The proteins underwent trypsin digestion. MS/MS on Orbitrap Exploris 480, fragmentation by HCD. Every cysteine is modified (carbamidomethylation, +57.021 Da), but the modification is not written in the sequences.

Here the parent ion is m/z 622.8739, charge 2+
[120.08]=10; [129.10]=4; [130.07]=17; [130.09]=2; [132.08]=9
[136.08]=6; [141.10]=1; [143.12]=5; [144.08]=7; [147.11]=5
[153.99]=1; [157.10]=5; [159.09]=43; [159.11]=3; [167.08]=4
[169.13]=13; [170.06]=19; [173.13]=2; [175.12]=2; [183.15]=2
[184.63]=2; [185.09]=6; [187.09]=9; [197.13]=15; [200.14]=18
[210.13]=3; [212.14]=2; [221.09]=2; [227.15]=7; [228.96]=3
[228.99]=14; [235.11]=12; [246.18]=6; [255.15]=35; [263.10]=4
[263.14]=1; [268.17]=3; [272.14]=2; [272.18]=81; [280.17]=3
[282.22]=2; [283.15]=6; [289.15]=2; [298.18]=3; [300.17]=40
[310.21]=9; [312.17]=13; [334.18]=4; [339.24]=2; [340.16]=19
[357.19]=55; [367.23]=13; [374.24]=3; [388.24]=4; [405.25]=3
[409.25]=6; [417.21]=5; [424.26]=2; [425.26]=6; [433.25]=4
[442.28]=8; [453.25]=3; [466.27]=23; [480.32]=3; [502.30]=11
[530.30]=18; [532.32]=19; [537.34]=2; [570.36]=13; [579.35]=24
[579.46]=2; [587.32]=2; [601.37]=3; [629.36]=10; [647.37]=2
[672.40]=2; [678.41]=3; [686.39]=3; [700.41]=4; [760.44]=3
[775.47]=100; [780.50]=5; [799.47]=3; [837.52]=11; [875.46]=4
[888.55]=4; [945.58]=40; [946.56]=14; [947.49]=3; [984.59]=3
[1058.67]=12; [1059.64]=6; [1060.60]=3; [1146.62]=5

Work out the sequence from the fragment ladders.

In neutral form, the 2+ precursor at m/z 622.8739 has a mass of 1243.733 Da.

The y-ion series, read from the C-terminus, with a start of 19.018 (water plus a proton):
y1 147.11: +128.09 = K
y2 246.18: +99.07 = V
y3 409.25: +163.07 = Y
y4 466.27: +57.02 = G
y5 579.35: +113.08 = L/I
y6 678.41: +99.06 = V
y7 775.47: +97.06 = P
y8 888.55: +113.08 = L/I
y9 945.58: +57.03 = G
y10 1058.67: +113.09 = L/I
Spacing between the final y ion and MH+: 186.07 = W

For the b series, read from the N-terminus and start from a proton (1.007):
b2 300.17: +299.16 = perhaps L/I + W (order unknown)
b3 357.19: +57.02 = G

WLGIPVLGYVK matches; calculated mass 1243.733 Da. The masses do not tell L from I, so that choice is not read from the ladders.

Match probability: 0.99
Annotated peaks: 129.10 [y1-18]; 130.09 [y1-17]; 136.08 [immonium Y]; 147.11 [y1]; 159.09 [immonium W]; 169.13 [internal-PV-28]; 197.13 [internal-PV]; 221.09 [internal-GY]; 246.18 [y2]; 268.17 [internal-GIP]; 272.18 [a2]; 300.17 [b2]; 310.21 [internal-IPV]; 334.18 [internal-LGY]; 357.19 [b3]; 367.23 [internal-GIPV]; 388.24 [y7^2]; 409.25 [y3]; 433.25 [internal-VLGY]; 466.27 [y4]; 530.30 [internal-PVLGY]; 579.35 [y5]; 629.36 [internal-PVLGYV]; 678.41 [y6]; 775.47 [y7]; 888.55 [y8]; 945.58 [y9]; 1058.67 [y10]
Likely co-fragmented peptide: DFFGPLPVGGLK (2+), giving 263.10 [b2]; 374.24 [y4]; 570.36 [y6]; 780.50 [y8]; 837.52 [y9]; 984.59 [y10]